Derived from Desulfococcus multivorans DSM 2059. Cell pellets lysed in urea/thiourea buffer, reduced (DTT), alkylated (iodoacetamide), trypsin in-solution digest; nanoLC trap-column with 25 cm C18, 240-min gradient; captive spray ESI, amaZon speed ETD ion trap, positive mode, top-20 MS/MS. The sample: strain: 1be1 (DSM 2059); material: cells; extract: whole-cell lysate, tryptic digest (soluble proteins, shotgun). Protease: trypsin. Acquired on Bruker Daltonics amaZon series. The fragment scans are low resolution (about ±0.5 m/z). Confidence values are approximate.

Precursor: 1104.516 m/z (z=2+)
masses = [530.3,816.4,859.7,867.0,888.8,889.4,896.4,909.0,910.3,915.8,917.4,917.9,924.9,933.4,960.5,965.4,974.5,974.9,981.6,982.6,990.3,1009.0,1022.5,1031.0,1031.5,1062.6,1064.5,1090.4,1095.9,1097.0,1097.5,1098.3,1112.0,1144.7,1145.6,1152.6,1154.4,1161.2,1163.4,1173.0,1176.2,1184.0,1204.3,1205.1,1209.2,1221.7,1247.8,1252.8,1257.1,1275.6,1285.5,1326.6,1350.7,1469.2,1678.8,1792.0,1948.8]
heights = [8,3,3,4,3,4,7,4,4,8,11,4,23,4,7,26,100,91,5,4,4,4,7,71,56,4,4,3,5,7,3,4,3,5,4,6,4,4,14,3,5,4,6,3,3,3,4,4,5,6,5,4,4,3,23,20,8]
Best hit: VEGEEYLIMREDDVLGVIE
P(correct): 99%
Mods: none; Theoretical neutral mass: 2207.0668 Da; Backbone bonds with an ion: 8 of 18; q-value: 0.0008; Protein's organism: Desulfococcus multivorans; Observed mass: 2207.017 Da
Peaks accounted for: 530.3 = y5; 859.7 = y8; 915.8 = b8-H2O or b16-H2O^2; 924.9 = b16^2; 933.4 = b8; 965.4 = b17-H2O^2; 974.5 = b17^2; 1031.0 = b18^2; 1064.5 = b9; 1144.7 = y10; 1145.6 = y10 isotope; 1275.6 = y11; 1678.8 = b14; 1792.0 = b15